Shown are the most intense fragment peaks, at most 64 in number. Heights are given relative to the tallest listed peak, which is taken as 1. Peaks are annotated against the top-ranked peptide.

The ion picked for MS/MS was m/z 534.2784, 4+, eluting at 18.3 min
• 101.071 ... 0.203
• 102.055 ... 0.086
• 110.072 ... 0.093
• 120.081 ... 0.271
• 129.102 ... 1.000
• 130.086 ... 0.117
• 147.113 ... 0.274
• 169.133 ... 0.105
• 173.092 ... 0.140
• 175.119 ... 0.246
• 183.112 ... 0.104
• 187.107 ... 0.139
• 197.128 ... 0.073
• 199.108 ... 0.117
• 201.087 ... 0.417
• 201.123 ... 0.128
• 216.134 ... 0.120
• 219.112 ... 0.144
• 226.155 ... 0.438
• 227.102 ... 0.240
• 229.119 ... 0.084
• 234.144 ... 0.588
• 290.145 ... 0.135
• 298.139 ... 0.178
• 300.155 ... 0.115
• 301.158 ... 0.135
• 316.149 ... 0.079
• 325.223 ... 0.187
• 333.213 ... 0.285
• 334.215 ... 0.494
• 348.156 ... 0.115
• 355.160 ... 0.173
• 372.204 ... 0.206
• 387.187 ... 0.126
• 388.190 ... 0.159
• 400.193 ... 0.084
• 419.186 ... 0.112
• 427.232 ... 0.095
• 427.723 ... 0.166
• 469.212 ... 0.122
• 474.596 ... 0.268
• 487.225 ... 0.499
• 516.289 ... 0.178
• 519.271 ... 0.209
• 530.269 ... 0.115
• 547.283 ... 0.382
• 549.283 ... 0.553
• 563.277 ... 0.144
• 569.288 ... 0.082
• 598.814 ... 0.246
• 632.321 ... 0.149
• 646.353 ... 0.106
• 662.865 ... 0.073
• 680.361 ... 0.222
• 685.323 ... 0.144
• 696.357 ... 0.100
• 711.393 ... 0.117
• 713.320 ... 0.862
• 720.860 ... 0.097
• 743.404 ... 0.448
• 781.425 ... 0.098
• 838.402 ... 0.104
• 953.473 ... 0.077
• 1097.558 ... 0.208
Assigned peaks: 175.119 = y1 +R | 290.145 = y2 +D | 419.186 = y3 +E | 547.283 = y4 +K | 646.353 = y5 +V | 743.404 = y6 +P | 372.204 = y6²⁺ | 1097.558 = y9 +PEQ | 549.283 = y9²⁺ | 598.814 = y10²⁺ +V | 662.865 = y11²⁺ +K | 711.393 = y12²⁺ +P | 474.596 = y12³⁺ | 400.193 = b3 +RDQ | 487.225 = b4 +S | 713.320 = b6 +PE | 519.271 = b9²⁺ +PKV | 632.321 = b11²⁺ +PE | 696.357 = b12²⁺ +Q | 427.232 = y7-H2O²⁺ | 427.723 = y7-NH3²⁺ | 469.212 = b4-H2O | 348.156 = b6-H2O²⁺ | 685.323 = a6 | 169.133 = internal VP-CO | 197.128 = internal VP | 199.108 = internal PE-CO | 226.155 = internal PK | 227.102 = internal PE | 325.223 = internal PKV | 355.160 = internal PEQ | 101.071 = Q immonium | 102.055 = E immonium
Best match: RDQSPEPKVPEQPVKEDR, probability 99%
Modifications: none; Formula: C90H148N28O32; Precursor mass error: +1.4 ppm; Explained intensity: 54%; Backbone bonds with an ion: 13 of 17; Species: Homo sapiens; Precursor neutral mass: 2133.084 Da; Order not shown by the fragments: R1-Q3, P5-E6, P10-E11

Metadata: Sample from Homo sapiens. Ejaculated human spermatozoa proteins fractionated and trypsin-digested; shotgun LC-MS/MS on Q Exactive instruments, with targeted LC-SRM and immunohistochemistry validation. Recorded for this sample: material: ejaculated spermatozoa. Cleaved with trypsin. Fragmented using HCD.